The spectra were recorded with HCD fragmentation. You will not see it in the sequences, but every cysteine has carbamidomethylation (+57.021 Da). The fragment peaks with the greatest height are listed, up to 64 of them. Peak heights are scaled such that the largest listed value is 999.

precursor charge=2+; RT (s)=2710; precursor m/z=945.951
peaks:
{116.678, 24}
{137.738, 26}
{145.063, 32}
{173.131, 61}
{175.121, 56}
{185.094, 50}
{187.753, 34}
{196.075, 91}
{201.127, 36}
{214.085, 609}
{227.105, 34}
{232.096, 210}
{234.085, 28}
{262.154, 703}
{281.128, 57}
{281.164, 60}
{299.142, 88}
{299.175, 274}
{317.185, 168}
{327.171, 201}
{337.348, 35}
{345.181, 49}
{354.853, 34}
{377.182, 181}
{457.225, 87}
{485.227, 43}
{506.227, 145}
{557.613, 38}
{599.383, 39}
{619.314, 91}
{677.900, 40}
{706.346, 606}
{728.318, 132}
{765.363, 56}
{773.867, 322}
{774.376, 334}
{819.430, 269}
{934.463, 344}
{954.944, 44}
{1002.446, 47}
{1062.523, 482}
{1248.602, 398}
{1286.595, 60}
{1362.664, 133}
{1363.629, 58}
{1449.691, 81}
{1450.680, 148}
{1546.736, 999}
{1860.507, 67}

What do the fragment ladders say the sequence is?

Precursor (2+) at m/z 945.951: neutral mass 1889.887 Da.

y ions, from the C-terminus, starting at water plus a proton (19.018):
y1 175.121: +156.103 = R
y2 262.154: +87.033 = S
y3 377.182: +115.028 = D
y4 506.227: +129.045 = E
y5 619.314: +113.087 = L/I
y6 706.346: +87.032 = S
y7 819.430: +113.084 = L/I
y8 934.463: +115.033 = D
y9 1062.523: +128.060 = Q
y10 1248.602: +186.079 = W
y12 1449.691: +201.089 = a gap, perhaps N + S
y13 1546.736: +97.045 = P
Going from the last y ion to the whole peptide (MH+): 344.16 = residues left unassigned

b ladder from the N-terminus, baseline proton = 1.007:
b2 145.063: +144.056 = a gap, perhaps G + S
b3 232.096: +87.033 = S
b4 345.181: +113.085 = L/I

The steps fix [144.056]SLP[201.089]WQDLSLEDSR, where a mass stands for residues that they leave open. Mass does not tell L from I, so L stands for either.

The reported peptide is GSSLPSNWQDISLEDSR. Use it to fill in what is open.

144.056 = GS (calculated 144.053)
201.089 = SN (calculated 201.075)
Calculated mass 1889.876 Da; observed 1889.887 Da.

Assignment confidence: confident, 99%
Assignments: y1+ +R = 175.121, y2+ +S = 262.154, y3+ +D = 377.182, y4+ +E = 506.227, y5+ +L = 619.314, y6+ +S = 706.346, y7+ +I = 819.430, y8+ +D = 934.463, y9+ +Q = 1062.523, y10+ +W = 1248.602, y12+ +SN = 1449.691, y13+ +P = 1546.736, y13++ = 773.867, b2+ +GS = 145.063, b3+ +S = 232.096, b4+ +L = 345.181, y13-NH3++ = 765.363, b3-H2O+ = 214.085, b4-H2O+ = 327.171, a4+ = 317.185, int(SL-CO) = 173.131, int(PS) = 185.094, int(SL) = 201.127, int(PSN-H2O) = 281.128, int(PSN) = 299.142